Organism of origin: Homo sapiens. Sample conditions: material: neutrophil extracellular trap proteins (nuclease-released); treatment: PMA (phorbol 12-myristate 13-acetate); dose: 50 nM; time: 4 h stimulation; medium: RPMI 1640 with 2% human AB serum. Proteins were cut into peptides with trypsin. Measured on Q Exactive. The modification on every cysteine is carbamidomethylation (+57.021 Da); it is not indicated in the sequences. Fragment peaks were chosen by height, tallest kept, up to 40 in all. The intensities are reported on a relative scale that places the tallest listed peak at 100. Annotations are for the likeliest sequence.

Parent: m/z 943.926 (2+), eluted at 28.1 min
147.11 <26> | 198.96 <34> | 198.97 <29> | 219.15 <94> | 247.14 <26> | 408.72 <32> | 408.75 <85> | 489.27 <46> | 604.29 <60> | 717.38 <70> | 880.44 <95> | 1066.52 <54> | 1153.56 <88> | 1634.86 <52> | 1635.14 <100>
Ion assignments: y1 (147.11) | y4 (489.27) | y5 (604.29) | y6 (717.38) | y7 (880.44) | y8 (1066.52) | y9 (1153.56) | b2 (247.14) | a2 (219.15)
Proposed sequence: VFDENESWYLDDNIK 99%
Mods: none
Elemental formula: C85H119N19O30
Calculated monoisotopic mass: 1885.8370 Da
Share of listed intensity explained: 63%
Backbone bonds with an ion: 8 of 14
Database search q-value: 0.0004
Protein's organism: Homo sapiens
Termini: one end was not made by the enzyme
Order not shown by the fragments: V1-F2, D3-E6, D12-I14